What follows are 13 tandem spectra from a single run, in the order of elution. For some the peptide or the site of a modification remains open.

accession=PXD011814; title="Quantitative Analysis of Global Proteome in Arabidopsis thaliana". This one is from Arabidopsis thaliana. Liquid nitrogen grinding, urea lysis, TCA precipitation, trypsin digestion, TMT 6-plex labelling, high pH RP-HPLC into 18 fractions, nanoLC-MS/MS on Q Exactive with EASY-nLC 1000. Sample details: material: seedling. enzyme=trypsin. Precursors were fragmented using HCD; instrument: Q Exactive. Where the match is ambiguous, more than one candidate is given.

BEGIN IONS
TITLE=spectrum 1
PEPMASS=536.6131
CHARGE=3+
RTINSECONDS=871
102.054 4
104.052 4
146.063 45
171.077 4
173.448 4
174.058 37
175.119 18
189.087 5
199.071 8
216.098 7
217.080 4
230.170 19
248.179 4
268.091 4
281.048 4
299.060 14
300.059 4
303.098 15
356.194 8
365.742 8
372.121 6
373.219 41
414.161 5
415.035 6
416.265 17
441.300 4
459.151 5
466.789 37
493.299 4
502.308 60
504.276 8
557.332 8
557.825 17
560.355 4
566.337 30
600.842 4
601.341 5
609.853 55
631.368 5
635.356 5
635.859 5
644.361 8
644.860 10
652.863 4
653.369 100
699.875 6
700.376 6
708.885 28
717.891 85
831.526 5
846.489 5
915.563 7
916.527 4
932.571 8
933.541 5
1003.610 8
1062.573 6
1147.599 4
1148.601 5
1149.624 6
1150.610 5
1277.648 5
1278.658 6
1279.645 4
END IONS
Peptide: (ac)-MESSQATTK(tmt)PTR
Match confidence: 99%
Peaks accounted for: 653.369 y10^2, 717.891 y11^2, 502.308 y7^2, 609.853 y9^2, 146.063 a1, 373.219 y3, 174.058 b1, 466.789 y6^2, 566.337 y8^2, 708.885 y11-H2O^2, 230.170 intact tag, 175.119 y1, 416.265 y5^2, 557.825 y8-NH3^2, 303.098 b2, 644.860 y10-NH3^2, 932.571 y6, 356.194 y3-NH3, 557.332 y8-H2O^2, 644.361 y10-H2O^2, 199.071 internal ES-H2O, 365.742 y4^2, 1003.610 y7, 216.098 internal SQ, 372.121 b3-H2O, 831.526 y5, 601.341 y9-NH3^2, 459.151 b4-H2O, 189.087 internal ES-CO, 104.052 imm. M, 102.054 imm. E, 217.080 internal ES, 600.842 y9-H2O^2, 493.299 y7-H2O^2

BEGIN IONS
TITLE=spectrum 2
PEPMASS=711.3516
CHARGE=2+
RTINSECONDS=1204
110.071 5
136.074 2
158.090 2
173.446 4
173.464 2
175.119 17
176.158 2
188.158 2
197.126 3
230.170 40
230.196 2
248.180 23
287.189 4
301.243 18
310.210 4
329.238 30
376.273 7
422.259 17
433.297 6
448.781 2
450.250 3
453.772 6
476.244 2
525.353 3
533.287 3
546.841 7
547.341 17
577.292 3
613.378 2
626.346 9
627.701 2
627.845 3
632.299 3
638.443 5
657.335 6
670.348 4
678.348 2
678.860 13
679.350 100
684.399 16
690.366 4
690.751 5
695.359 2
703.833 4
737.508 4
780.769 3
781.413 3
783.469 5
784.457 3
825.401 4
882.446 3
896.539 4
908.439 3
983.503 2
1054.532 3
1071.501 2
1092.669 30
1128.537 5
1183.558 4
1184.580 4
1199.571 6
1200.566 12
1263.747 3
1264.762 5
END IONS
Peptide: (tmt)-GYM(ox)FTTTAER
Match confidence: 90%
Peaks accounted for: 679.350 prec-CH4SO^2, 230.170 intact tag, 422.259 a2, 175.119 y1, 287.189 b1, 825.401 y7, 450.250 b2, 577.292 y5, 908.439 y8-CH4SO, 533.287 b3-CH4SO, 1054.532 b8-CH4SO, 678.348 y6, 158.090 y1-NH3, 983.503 b7-CH4SO, 1071.501 y9-CH4SO, 136.074 imm. Y, 476.244 y4

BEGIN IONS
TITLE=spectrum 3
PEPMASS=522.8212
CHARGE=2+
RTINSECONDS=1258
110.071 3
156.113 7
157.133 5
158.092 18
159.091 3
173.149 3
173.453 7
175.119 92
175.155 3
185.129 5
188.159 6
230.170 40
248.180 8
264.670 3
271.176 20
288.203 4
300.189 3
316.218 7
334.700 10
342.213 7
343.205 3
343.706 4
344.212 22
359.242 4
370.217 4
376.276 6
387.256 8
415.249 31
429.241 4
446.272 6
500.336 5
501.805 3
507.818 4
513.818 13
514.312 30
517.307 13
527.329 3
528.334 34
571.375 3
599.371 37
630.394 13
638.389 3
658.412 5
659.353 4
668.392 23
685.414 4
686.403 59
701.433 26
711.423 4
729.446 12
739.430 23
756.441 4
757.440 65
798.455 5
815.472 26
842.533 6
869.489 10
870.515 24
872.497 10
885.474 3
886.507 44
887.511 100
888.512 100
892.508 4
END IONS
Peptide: (tmt)-NALASALR
Match confidence: 99%
Peaks accounted for: 175.119 y1, 757.440 b6, 686.403 b5, 230.170 intact tag, 599.371 b4, 528.334 b3, 415.249 b2, 514.312 prec-NH3^2, 701.433 y7, 739.430 b6-H2O, 668.392 b5-H2O, 344.212 b1, 271.176 y2-NH3, 158.092 y1-NH3, 513.818 prec-H2O^2, 630.394 y6, 517.307 y5, 729.446 a6, 387.256 a2, 316.218 a1, 342.213 y3-NH3, 446.272 y4, 500.336 a3, 658.412 a5, 185.129 internal AL, 157.133 internal AL-CO, 359.242 y3, 288.203 y2, 429.241 y4-NH3, 571.375 a4

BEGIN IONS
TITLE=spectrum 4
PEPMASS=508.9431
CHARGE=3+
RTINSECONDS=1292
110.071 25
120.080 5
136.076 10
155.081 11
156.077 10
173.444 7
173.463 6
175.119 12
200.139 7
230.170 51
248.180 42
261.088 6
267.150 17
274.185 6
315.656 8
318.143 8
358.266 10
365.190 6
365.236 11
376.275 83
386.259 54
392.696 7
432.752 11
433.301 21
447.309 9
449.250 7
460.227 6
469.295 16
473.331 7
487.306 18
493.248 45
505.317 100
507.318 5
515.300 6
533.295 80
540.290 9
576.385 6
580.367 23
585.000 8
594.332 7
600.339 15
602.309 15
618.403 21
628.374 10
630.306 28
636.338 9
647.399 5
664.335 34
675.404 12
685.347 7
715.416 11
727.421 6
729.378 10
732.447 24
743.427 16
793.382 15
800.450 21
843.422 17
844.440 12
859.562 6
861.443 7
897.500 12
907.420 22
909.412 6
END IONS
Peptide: (tmt)-GVM(ox)MENIEK(tmt)
Match confidence: 99%
Peaks accounted for: 505.317 y2, 376.275 y1, 533.295 b3, 386.259 b2, 230.170 intact tag, 664.335 b4, 732.447 y4, 907.420 b6, 618.403 y3, 487.306 y2-H2O, 843.422 b6-CH4SO, 469.295 b3-CH4SO, 793.382 b5, 600.339 b4-CH4SO, 715.416 y4-NH3, 729.378 b5-CH4SO, 358.266 a2, 636.338 a4, 261.088 internal ME

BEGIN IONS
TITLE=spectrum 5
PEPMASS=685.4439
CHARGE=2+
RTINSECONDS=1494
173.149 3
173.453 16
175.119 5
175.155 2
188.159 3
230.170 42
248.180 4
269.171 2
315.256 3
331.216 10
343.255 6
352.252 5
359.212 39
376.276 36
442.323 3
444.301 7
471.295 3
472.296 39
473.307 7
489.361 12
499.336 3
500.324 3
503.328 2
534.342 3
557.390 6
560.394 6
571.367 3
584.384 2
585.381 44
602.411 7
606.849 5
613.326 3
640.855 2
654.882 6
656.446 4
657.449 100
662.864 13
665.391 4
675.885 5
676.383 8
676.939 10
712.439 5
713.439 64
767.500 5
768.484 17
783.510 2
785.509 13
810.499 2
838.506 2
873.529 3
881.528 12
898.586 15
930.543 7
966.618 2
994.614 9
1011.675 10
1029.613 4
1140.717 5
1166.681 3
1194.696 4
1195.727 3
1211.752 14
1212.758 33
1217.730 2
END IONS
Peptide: (tmt)-ELLQPAIK(tmt)
Match confidence: 99%
Peaks accounted for: 657.449 y4, 713.439 b4, 585.381 b3, 230.170 intact tag, 472.296 b2, 359.212 b1, 376.276 y1, 768.484 y5-NH3, 898.586 y6, 785.509 y5, 489.361 y2, 881.528 b6, 331.216 a1, 1011.675 y7, 994.614 b7, 444.301 a2, 560.394 y3, 557.390 a3, 966.618 a7, 810.499 b5

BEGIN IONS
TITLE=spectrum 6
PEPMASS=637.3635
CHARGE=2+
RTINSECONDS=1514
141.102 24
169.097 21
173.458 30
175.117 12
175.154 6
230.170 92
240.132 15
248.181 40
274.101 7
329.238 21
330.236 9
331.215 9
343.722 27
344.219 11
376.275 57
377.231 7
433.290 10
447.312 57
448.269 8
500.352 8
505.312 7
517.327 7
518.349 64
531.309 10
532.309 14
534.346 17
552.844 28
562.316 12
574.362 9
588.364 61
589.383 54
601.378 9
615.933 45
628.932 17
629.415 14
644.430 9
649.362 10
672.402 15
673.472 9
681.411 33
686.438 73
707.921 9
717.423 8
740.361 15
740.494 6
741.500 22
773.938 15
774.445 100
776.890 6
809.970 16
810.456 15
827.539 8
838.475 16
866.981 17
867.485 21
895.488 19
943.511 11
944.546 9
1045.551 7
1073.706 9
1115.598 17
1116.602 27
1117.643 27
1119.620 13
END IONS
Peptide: (tmt)-TFFDSAK(tmt)
Match confidence: 90%
Peaks accounted for: 230.170 intact tag, 447.312 y2, 376.275 y1, 534.346 y3, 943.511 y6, 649.362 y4, 331.215 b1, 517.327 y3-NH3

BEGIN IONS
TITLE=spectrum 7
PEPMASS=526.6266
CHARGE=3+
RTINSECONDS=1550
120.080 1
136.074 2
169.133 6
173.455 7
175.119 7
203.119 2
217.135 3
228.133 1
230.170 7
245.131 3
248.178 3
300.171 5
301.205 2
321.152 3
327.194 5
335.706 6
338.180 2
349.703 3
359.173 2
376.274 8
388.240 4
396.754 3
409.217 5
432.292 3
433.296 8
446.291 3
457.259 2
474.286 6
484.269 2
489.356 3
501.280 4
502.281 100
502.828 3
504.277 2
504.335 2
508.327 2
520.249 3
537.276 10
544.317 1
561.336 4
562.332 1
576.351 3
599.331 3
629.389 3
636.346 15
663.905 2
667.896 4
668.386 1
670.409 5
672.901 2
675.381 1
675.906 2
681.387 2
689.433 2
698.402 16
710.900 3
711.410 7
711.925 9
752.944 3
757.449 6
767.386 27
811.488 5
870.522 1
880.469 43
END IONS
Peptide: (tmt)-ASNPVIMVQAYR
Match confidence: 99%
Peaks accounted for: 502.281 b3, 880.469 y7, 767.386 y6, 698.402 b5, 636.346 y5, 537.276 y4, 230.170 intact tag, 175.119 y1, 474.286 a3, 811.488 b6, 670.409 a5, 409.217 y3, 388.240 b2, 245.131 internal IM, 321.152 y2-NH3, 599.331 b4, 520.249 y4-NH3, 217.135 internal IM-CO, 136.074 imm. Y, 338.180 y2, 359.173 internal MVQ, 484.269 b3-H2O, 301.205 b1, 228.133 internal VQ

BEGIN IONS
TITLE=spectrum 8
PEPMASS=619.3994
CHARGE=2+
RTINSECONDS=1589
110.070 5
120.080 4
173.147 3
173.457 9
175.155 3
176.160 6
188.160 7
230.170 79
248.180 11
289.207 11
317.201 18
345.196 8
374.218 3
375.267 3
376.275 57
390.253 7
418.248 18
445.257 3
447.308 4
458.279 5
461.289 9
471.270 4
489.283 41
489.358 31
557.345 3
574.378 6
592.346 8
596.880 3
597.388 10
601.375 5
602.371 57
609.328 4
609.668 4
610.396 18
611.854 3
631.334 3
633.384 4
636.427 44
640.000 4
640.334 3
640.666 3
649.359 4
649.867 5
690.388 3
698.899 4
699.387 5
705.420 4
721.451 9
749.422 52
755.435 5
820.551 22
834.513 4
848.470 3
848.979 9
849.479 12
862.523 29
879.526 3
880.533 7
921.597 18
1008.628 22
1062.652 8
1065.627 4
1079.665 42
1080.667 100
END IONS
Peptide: (tmt)-STALFIK(tmt)
Match confidence: 99%
Peaks accounted for: 230.170 intact tag, 602.371 b4, 376.275 y1, 636.427 y3, 489.283 b3, 489.358 y2, 862.523 b6, 820.551 y5, 921.597 y6, 610.396 prec-H2O^2, 317.201 b1, 418.248 b2, 289.207 a1, 461.289 a3, 390.253 a2, 574.378 a4, 120.080 imm. F, 471.270 b3-H2O

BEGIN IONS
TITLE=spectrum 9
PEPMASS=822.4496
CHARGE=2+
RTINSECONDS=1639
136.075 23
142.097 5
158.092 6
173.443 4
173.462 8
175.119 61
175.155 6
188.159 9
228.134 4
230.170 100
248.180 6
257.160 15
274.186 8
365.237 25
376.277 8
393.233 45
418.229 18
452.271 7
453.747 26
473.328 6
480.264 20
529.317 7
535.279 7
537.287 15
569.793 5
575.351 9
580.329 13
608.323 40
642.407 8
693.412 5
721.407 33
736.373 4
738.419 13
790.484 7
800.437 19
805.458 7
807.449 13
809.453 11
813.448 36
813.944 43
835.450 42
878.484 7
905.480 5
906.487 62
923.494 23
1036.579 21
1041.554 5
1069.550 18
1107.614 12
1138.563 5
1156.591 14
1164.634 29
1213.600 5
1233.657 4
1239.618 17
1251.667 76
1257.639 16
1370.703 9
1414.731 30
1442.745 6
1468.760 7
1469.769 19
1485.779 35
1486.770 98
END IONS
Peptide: (tmt)-YSGALNAYSTIVR
Match confidence: 99%
Peaks accounted for: 230.170 intact tag, 1251.667 y12, 906.487 b7, 175.119 y1, 393.233 b1, 813.944 prec-NH3^2, 835.450 b6, 608.323 b4, 813.448 prec-H2O^2, 721.407 b5, 1164.634 y11, 365.237 a1, 136.075 imm. Y, 923.494 y8, 1036.579 y9, 480.264 b2, 1469.769 b12, 1069.550 b8, 1239.618 b10-H2O, 1257.639 b10, 257.160 y2-NH3, 537.287 b3, 1156.591 b9, 580.329 a4, 738.419 y6, 1107.614 y10, 809.453 y7, 1370.703 b11, 575.351 y5, 274.186 y2, 452.271 a2, 158.092 y1-NH3, 693.412 a5, 1138.563 b9-H2O, 1041.554 a8, 905.480 y8-H2O, 228.134 internal LN, 1233.657 y12-H2O

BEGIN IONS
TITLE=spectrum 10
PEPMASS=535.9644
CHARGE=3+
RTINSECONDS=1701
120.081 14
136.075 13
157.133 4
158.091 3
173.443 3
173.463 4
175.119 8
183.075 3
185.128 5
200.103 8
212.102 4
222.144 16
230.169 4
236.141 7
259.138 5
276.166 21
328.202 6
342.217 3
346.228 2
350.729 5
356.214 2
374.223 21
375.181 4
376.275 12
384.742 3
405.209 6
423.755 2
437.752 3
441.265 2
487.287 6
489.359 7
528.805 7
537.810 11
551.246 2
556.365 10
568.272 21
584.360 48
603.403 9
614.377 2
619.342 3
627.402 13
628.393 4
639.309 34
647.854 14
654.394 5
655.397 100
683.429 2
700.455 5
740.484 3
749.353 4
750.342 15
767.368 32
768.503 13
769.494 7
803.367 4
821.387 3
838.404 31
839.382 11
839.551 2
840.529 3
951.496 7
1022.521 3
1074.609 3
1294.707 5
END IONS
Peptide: (tmt)-GSPLALAQAYETR
Match confidence: 99%
Peaks accounted for: 655.397 b5, 584.360 b4, 639.309 y5, 767.368 y6, 838.404 y7, 568.272 y4, 276.166 y2, 374.223 b2, 750.342 y6-NH3, 136.075 imm. Y, 627.402 a5, 556.365 a4, 200.103 internal AQ, 175.119 y1, 951.496 y8, 405.209 y3, 259.138 y2-NH3, 185.128 internal LA, 375.181 y6-H2O^2, 157.133 internal LA-CO, 749.353 y6-H2O, 230.169 intact tag, 1022.521 y9, 158.091 y1-NH3, 346.228 a2, 551.246 y4-NH3, 356.214 b2-H2O

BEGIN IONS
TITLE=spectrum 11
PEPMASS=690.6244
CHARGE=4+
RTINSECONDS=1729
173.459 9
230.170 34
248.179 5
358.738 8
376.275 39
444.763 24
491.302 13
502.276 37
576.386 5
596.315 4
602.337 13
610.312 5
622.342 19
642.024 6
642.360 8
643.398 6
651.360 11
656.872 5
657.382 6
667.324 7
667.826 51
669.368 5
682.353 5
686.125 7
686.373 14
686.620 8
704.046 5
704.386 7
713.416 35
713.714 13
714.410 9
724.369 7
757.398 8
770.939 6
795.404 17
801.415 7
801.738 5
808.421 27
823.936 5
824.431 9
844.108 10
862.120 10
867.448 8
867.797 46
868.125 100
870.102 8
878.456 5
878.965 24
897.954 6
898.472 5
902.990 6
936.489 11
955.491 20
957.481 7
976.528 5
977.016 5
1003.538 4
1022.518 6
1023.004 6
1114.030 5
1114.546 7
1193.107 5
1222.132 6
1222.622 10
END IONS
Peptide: (tmt)-K(tmt)EGDDSEDLK(tmt)FWMDK(tmt)
Match confidence: 99%
Peaks accounted for: 667.826 b8^2, 376.275 y1, 502.276 b5^2, 713.416 y7^2, 230.170 intact tag, 808.421 y4, 878.965 y10^2, 444.763 b4^2, 955.491 y5, 622.342 y3, 795.404 b14^3, 686.373 prec-NH3^4, 491.302 y2, 602.337 b10^3, 936.489 y11^2, 651.360 b11^3, 686.620 prec-NH3^4 isotope, 358.738 b2^2, 686.125 prec-H2O^4, 724.369 b9^2, 902.990 b10^2, 1022.518 y13^2, 770.939 y8^2, 976.528 b11^2, 656.872 y6^2, 610.312 b7^2, 1003.538 b5

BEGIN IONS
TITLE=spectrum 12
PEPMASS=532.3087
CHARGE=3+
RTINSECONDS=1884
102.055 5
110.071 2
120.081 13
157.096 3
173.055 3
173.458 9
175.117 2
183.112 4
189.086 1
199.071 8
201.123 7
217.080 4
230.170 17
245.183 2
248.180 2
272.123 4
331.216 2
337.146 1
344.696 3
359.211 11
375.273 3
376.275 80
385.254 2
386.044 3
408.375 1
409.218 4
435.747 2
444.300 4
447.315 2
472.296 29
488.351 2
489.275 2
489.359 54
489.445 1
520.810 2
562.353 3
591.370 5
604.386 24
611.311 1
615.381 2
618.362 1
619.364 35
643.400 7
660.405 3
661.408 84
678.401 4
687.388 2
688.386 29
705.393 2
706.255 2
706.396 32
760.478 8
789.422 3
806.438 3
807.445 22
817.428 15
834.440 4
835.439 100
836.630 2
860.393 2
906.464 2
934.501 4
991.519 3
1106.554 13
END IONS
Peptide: (tmt)-ELFSEVGDLK(tmt)
Match confidence: 99%
Peaks accounted for: 835.439 b5, 661.408 y4, 376.275 y1, 489.359 y2, 619.364 b3, 706.396 b4, 688.386 b4-H2O, 472.296 b2, 604.386 y3, 807.445 a5, 230.170 intact tag, 817.428 b5-H2O, 120.081 imm. F, 1106.554 b8, 359.211 b1, 760.478 y5, 199.071 internal SE-H2O, 643.400 y4-H2O, 102.055 imm. E, 591.370 a3, 272.123 internal VGD, 678.401 a4, 217.080 internal SE, 934.501 b6, 444.300 a2, 157.096 internal VG, 173.055 internal GD, 991.519 b7, 245.183 y2^2, 331.216 a1, 189.086 internal SE-CO

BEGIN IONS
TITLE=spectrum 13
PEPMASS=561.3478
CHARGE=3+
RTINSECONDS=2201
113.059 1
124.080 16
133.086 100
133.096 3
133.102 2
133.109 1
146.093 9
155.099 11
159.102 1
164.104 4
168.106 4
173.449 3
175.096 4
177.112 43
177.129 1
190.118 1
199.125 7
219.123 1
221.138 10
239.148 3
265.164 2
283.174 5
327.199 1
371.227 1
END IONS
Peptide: (tmt)-IAVSFLELGFK(tmt)
Match confidence: 60%
Peaks accounted for: none made